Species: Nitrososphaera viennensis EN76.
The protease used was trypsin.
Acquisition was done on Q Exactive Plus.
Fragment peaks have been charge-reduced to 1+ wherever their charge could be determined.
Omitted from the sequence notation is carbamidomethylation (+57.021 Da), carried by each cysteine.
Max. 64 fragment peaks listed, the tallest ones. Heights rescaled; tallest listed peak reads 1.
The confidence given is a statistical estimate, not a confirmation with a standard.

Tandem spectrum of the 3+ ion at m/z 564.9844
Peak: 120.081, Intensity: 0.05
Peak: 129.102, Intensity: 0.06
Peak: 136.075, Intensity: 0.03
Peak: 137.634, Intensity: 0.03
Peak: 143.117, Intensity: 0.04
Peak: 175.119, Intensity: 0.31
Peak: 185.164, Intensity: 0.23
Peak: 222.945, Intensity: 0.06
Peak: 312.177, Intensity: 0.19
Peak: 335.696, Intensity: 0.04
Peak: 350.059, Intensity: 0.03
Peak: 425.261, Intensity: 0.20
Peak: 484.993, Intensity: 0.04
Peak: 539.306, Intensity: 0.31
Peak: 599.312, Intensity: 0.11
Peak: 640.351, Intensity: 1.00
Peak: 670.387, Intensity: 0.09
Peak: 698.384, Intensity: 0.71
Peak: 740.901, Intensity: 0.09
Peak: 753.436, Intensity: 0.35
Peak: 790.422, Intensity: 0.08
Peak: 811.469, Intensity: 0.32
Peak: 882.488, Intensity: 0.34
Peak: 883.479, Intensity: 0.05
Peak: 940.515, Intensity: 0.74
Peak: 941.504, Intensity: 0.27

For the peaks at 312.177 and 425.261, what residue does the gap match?
With a residue mass of 113.084, leucine or isoleucine (L/I) matches the gap of 113.084.

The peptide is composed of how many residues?
It has 14 residues.

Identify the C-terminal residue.
R, arginine.

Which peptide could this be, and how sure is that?
1. IVDRDVIEITNLHR - 0.99

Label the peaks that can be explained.
y1 175.119
a2 185.164
y2 312.177
y3 425.261
y4 539.306
b5 599.312
y5 640.351
a6 670.387
b6 698.384
y12^2+ 740.901
y6 753.436
y13^2+ 790.422
b7 811.469
y7 882.488
b8 940.515